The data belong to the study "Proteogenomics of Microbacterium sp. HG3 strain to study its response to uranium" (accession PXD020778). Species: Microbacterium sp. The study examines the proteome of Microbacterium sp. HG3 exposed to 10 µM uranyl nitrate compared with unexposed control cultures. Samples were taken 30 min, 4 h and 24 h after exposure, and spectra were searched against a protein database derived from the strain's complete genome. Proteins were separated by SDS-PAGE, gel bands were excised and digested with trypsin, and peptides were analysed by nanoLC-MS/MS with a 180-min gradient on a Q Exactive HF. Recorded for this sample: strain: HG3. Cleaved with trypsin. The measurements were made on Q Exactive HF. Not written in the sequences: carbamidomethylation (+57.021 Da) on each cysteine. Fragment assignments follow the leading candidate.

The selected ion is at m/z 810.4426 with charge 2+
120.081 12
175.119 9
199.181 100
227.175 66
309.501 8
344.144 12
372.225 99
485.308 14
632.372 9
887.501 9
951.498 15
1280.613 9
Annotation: 120.081 Imm-F, 199.181 a2, 227.175 b2, 344.144 internal-LDD, 372.225 y4, 485.308 y5, 632.372 y6, 887.501 y9-CH4SO, 951.498 y9, 1280.613 y12
Assignment: LILDDVTM(ox)AFLPGAK [55%] / LILDDVTMSFLPGAK [35%]
More than one peptide fits the precursor and some of the fragments.
Neutral mass: 1618.871 Da